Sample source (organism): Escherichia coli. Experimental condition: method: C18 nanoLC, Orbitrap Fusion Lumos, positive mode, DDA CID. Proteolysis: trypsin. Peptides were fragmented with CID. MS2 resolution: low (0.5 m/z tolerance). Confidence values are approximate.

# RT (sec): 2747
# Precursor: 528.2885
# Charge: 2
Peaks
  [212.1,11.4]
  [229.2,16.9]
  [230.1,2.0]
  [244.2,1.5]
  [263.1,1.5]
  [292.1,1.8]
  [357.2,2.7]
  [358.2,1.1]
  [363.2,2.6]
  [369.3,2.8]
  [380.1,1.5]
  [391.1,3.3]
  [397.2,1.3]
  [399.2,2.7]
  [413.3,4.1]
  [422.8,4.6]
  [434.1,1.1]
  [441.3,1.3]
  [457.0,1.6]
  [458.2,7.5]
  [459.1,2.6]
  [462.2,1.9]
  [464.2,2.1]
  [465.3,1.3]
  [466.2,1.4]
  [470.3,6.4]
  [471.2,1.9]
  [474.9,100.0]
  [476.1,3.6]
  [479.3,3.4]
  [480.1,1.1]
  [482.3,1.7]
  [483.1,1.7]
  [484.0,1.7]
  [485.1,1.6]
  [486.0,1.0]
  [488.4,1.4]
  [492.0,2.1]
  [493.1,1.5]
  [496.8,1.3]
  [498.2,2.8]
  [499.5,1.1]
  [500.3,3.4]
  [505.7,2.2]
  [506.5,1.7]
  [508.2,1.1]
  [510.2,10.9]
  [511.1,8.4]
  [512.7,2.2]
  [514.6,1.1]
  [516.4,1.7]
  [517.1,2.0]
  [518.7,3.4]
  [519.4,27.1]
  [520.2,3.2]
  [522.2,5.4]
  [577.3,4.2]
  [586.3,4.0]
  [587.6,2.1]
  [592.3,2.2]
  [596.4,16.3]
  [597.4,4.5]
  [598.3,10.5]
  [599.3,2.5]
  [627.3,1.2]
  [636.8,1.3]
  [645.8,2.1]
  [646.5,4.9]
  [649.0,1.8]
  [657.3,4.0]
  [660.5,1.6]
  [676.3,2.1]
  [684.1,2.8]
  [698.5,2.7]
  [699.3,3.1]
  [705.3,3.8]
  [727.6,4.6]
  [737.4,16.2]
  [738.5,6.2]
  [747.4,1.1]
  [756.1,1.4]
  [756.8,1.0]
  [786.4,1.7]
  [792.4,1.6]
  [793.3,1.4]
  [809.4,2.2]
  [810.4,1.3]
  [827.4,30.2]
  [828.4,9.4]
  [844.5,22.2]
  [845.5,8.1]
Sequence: AVVEAQTQPL
Est. probability: 0.99
Share of listed intensity explained: 30%
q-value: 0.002
Cleavage: one end was not made by the enzyme
Order not shown by the fragments: A1-E4, P9-L10
Fragment matches:
- b8, 827.4
- precursor-H2O 2+, 519.4
- y2, 229.2
- y2-NH3, 212.1
- b6, 598.3
- b8 iso1, 828.4
- y4, 458.2
- b5, 470.3
- y6, 657.3
- y5, 586.3
- b7, 699.3
- y3, 357.2
- b4, 399.2
- y4 iso1, 459.1
- b6 iso1, 599.3
- b8-H2O, 809.4
- b5 iso1, 471.2